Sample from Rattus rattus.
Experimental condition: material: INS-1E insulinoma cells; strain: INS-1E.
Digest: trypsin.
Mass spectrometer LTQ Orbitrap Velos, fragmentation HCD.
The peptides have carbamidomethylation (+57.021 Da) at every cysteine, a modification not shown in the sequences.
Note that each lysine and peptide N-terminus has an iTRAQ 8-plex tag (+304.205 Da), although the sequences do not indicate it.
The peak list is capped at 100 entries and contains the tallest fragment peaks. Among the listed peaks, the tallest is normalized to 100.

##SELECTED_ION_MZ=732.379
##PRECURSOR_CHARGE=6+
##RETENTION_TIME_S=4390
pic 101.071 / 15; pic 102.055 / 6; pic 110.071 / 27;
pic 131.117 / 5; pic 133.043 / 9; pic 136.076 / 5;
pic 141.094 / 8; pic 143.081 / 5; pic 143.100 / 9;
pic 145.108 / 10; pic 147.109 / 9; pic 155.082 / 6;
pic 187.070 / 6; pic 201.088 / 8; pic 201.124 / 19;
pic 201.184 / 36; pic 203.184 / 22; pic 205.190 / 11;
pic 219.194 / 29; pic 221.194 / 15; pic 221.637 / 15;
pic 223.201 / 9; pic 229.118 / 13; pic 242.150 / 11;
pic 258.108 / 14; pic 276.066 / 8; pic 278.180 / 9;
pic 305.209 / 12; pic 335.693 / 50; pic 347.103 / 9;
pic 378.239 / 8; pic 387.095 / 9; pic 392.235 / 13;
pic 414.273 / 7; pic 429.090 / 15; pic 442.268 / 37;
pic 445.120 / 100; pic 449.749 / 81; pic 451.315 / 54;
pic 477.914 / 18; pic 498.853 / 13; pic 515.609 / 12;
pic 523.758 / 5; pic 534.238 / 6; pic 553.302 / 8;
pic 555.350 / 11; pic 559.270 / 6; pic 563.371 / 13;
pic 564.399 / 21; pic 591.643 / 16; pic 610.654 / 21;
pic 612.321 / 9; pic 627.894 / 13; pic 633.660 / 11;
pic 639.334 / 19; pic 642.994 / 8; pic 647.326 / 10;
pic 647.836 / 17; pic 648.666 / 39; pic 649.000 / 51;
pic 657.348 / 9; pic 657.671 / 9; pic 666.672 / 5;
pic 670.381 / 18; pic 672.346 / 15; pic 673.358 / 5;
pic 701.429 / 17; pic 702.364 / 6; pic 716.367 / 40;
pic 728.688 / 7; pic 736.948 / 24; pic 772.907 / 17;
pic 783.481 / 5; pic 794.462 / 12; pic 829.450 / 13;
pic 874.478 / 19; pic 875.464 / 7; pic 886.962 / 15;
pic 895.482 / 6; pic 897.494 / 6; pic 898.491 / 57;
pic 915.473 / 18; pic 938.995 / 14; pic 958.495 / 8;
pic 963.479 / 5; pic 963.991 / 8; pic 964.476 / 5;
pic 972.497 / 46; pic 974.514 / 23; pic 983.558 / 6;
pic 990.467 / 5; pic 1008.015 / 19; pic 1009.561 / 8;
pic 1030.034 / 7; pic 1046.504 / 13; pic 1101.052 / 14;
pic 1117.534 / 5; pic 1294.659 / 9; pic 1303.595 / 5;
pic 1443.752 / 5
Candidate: HIDIDPNNAHILDGNAADLQAECDAFEEKIK (high)
Modified residues: only the fixed ones; Intensity explained: 70%; Bond coverage: 26 of 30; Order not shown by the fragments: P6-N8, A17-D18, L19-Q20
Annotation: {"immonium Q": 101.071, "immonium E": 102.055, "immonium H": 110.071, "immonium C(cam)": 133.043, "int. AA": 143.081, "int. AD": 187.070, "int. AE": 201.088, "int. ID-CO": 201.124, "b1 2+": 221.637, "int. ID": 229.118, "int. LQ": 242.150, "int. AAD": 258.108, "int. CD": 276.066, "b2 2+": 278.180, "cleaved tag": 305.209, "b3 2+": 335.693, "int. CDA": 347.103, "b4 2+": 392.235, "a1": 414.273, "b1": 442.268, "b5 2+": 449.749, "y1": 451.315, "b10 3+": 477.914, "y3 2+": 498.853, "b11 3+": 515.609, "int. PNNAH": 534.238, "b12 3+": 553.302, "b2": 555.350, "y4 2+": 563.371, "y2": 564.399, "b13 3+": 591.643, "b14 3+": 610.654, "b8 2+": 612.321, "y5 2+": 627.894, "int. PNNAHI": 647.326, "b9 2+": 647.836, "b15 3+": 648.666, "b15 3+ 13C": 649.000, "b3": 670.381, "b16 3+": 672.346, "y6 2+": 701.429, "b10 2+": 716.367, "y7 2+": 736.948, "b11 2+": 772.907, "y8 2+": 794.462, "b12 2+": 829.450, "y9 2+": 874.478, "b13 2+": 886.962, "b5": 898.491, "b14 2+": 915.473, "y10 2+": 938.995, "b15-H2O 2+": 963.479, "b15-NH3 2+": 963.991, "b15-NH3 2+ 13C": 964.476, "b15 2+": 972.497, "y11 2+": 974.514, "b16 2+": 1008.015, "y12-NH3 2+": 1030.034, "b18 2+": 1101.052, "b9": 1294.659}